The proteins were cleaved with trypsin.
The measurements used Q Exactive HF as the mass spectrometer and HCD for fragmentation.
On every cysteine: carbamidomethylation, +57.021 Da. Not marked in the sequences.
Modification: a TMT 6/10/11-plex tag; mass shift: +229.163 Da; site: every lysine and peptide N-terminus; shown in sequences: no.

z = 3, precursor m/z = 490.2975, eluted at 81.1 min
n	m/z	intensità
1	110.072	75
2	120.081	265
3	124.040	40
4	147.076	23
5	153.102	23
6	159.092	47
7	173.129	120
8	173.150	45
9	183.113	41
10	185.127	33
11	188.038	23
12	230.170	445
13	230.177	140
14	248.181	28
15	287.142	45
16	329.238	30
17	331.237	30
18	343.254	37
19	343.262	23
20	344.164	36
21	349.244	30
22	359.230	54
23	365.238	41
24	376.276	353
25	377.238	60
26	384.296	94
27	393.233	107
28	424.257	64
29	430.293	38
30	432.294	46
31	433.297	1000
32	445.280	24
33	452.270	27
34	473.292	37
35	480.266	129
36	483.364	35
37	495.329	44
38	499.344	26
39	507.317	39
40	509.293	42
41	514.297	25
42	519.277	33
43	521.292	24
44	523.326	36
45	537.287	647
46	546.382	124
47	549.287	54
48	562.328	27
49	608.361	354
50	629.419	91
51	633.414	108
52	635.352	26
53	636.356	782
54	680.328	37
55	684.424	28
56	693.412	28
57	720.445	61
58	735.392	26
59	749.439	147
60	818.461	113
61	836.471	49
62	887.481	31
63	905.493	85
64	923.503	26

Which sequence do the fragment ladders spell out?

The neutral mass is 1467.871 Da for the 3+ precursor at m/z 490.2975.

Reading the y ions from the C-terminus, with water plus a proton (19.018) as the start:
y1 376.276: +357.258 = K(+229.16)
y2 433.297: +57.021 = G
y3 546.382: +113.085 = L/I
y4 633.414: +87.032 = S
y5 720.445: +87.031 = S
Mass difference, last y ion to MH+: 748.43 = a gap, left open

b ions: N-terminus first, starting mass one proton (1.007):
b1 393.233: +392.226 = Y with the terminal +229.16
b2 480.266: +87.033 = S
b3 537.287: +57.021 = G
b4 636.356: +99.069 = V
b5 749.439: +113.083 = L/I
b6 836.471: +87.032 = S
b7 923.503: +87.032 = S
Beyond the last b ion, up to the whole peptide (MH+, less water): 527.36 = a gap, left open

The peptide assignment is YSGVLSSIGK, for which the calculated mass is 1467.870 Da. The ladders do not distinguish L from I.

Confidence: 99%
Assignments: 376.276 y1; 433.297 y2; 546.382 y3; 633.414 y4; 720.445 y5; 393.233 b1; 480.266 b2; 537.287 b3; 636.356 b4; 749.439 b5; 836.471 b6; 923.503 b7; 519.277 b3-18; 818.461 b6-18; 905.493 b7-18; 365.238 a1; 452.270 a2; 509.293 a3; 608.361 a4; 230.170 intact tag